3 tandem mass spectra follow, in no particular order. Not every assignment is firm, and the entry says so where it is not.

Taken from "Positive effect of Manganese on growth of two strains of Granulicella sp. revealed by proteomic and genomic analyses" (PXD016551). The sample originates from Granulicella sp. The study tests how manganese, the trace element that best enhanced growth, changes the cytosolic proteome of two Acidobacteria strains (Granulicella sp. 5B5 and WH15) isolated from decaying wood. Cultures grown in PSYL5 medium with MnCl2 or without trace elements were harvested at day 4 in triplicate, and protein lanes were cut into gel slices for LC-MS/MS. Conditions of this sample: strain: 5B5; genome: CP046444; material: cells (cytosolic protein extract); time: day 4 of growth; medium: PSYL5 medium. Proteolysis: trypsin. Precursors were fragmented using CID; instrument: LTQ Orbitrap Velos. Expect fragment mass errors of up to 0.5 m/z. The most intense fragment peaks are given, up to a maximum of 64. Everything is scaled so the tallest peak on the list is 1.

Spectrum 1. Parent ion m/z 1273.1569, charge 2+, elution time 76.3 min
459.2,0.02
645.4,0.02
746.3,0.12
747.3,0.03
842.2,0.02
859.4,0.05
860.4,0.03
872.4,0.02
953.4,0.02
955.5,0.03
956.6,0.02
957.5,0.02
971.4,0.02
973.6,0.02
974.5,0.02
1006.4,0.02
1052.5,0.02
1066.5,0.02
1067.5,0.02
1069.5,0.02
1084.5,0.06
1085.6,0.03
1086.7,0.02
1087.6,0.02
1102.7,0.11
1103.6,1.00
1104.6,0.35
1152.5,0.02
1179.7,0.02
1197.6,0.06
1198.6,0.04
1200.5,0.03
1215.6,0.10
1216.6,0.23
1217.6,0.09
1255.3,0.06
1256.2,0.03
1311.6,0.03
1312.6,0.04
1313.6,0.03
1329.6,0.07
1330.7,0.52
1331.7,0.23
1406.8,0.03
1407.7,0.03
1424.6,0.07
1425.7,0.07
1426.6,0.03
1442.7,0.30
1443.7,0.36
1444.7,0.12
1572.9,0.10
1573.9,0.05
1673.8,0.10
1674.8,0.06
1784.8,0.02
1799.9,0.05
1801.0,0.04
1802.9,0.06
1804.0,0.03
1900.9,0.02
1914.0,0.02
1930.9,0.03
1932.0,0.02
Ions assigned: no assignments
First choice: no confident match

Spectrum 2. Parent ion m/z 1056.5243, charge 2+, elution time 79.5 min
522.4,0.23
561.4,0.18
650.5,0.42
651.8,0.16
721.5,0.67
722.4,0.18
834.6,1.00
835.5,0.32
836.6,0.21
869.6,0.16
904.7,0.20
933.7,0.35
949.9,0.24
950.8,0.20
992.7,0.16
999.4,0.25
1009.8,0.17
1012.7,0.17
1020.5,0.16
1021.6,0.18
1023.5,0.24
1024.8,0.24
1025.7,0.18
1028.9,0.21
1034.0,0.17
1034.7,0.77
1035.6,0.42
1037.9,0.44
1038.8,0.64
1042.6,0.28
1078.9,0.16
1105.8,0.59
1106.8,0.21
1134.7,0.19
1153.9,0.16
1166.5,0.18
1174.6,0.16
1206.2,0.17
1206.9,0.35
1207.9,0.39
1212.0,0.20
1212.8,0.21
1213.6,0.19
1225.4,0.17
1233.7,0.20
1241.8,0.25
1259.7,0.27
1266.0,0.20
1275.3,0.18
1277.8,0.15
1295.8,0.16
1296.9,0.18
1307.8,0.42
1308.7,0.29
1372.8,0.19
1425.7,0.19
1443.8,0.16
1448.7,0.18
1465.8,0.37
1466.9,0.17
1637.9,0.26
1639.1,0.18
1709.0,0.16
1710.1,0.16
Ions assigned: 522.4 = y4, 650.5 = y5, 721.5 = y6, 834.6 = y7, 933.7 = y8, 1034.7 = y9, 1105.8 = y10, 1206.9 = y11, 1307.8 = y12, 1465.8 = y14, 1637.9 = y16, 1709.0 = y17, 904.7 = y18²⁺, 1259.7 = b14-H2O, 1372.8 = b15-H2O, 1443.8 = b16-H2O, 722.4 = y6 iso1, 835.5 = y7 iso1, 1035.6 = y9 iso1, 1106.8 = y10 iso1, 1308.7 = y12 iso1, 1466.9 = y14 iso1, 1710.1 = y17 iso1
First choice: TSDVAGDGTTTATVLAQAIYR with an M+1 precursor (90%)
Formula: C89H147N25O34; Share of listed intensity explained: 48%; Order not fixed by the main ion series: T1-D3, G6-D7, G8-T9, A18-R21

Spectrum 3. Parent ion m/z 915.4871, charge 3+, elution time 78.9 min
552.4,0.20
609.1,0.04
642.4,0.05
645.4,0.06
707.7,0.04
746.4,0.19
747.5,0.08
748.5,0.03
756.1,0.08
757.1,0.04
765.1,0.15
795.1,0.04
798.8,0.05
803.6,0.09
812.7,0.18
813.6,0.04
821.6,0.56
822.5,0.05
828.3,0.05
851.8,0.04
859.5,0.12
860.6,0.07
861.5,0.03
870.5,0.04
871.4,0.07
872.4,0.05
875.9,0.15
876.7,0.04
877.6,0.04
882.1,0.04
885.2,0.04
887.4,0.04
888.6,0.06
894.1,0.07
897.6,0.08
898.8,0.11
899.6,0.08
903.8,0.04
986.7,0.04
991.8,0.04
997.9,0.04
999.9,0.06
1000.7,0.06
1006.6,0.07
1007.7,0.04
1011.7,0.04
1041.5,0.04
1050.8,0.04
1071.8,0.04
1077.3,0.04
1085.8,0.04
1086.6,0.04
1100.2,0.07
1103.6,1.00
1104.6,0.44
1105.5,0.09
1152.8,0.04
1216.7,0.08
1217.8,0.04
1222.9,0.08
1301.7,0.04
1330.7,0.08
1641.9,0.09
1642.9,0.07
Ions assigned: no assignments
First choice: unknown